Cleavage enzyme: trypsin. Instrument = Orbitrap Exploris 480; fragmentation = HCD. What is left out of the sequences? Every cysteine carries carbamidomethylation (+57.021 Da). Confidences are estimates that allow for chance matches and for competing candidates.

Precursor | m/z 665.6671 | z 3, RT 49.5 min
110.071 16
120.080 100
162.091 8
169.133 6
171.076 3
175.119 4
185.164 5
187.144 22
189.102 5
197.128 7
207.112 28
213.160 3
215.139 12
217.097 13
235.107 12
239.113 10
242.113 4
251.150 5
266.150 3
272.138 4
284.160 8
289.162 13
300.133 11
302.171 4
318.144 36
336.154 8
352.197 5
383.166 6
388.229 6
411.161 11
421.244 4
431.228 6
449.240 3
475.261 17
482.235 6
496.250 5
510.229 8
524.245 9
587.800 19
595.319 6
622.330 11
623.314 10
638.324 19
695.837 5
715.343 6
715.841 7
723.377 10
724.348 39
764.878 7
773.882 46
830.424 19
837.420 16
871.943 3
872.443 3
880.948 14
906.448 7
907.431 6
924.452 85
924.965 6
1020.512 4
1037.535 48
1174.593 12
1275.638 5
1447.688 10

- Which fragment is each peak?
  * 175.119 = y1
* 289.162 = y3
* 388.229 = y4
* 475.261 = y5
* 622.330 = y6
* 723.377 = y7
* 837.420 = y8
* 924.452 = y9
* 1037.535 = y10
* 1174.593 = y11
* 587.800 = y11²⁺
* 1275.638 = y12
* 638.324 = y12²⁺
* 695.837 = y13²⁺
* 1447.688 = y14
* 724.348 = y14²⁺
* 773.882 = y15²⁺
* 830.424 = y16²⁺
* 880.948 = y17²⁺
* 235.107 = b2
* 336.154 = b3
* 449.240 = b4
* 906.448 = y9-H2O
* 907.431 = y9-NH3
* 1020.512 = y10-NH3
* 715.343 = y14-H2O²⁺
* 715.841 = y14-NH3²⁺
* 764.878 = y15-H2O²⁺
* 871.943 = y17-H2O²⁺
* 872.443 = y17-NH3²⁺
* 217.097 = b2-H2O
* 318.144 = b3-H2O
* 431.228 = b4-H2O
* 207.112 = a2
* 421.244 = a4
* 185.164 = internal LV-CO
* 187.144 = internal TL-CO
* 197.128 = internal TL-H2O
* 213.160 = internal LV
* 215.139 = internal TL
* 239.113 = internal TH
* 251.150 = internal HL
* 284.160 = internal STL-H2O
* 302.171 = internal STL
* 352.197 = internal THL
* 411.161 = internal GDTH
* 110.071 = immonium H
* 120.080 = immonium F

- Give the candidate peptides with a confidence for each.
  FSTLVGDTHLSNTFSVGGR
Conf.: near certain, 99%

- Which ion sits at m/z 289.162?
  m/z 289.162 is identified as y3, representing the last 3 residues (GGR), charge 1+.

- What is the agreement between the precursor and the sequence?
  With a calculated m/z of 665.6692, the error comes to -3.1 ppm.